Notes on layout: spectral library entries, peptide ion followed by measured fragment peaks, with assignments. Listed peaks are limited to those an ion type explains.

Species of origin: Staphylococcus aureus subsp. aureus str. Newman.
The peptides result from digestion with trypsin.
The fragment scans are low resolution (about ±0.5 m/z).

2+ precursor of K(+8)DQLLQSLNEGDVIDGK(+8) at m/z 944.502
<peaks>
(327.26,190) y3,
(493.25,136) b4,
(539.44,311) y5,
(588.46,159) b5-18,
(606.33,340) b5,
(654.43,154) y6,
(711.42,398) y7,
(716.48,170) b6-18,
(734.55,267) b6,
(735.42,130) b6 iso1,
(840.53,171) y8,
(935.73,848) precursor-18(2+),
(1067.61,261) y10,
(1154.67,1000) y11,
(1155.70,624) y11 iso1,
(1177.76,274) b10,
(1178.72,153) b10 iso1,
(1282.70,325) y12,
(1283.72,327) y12 iso1,
(1349.67,271) b12,
(1377.81,137) y13-18,
(1395.71,350) y13,
(1448.85,402) b13,
(1449.93,130) b13 iso1,
(1561.92,456) b14,
(1562.99,430) b14 iso1,
(1676.99,575) b15,
(1677.95,407) b15 iso1
</peaks>
Assignment confidence: almost certain, 99%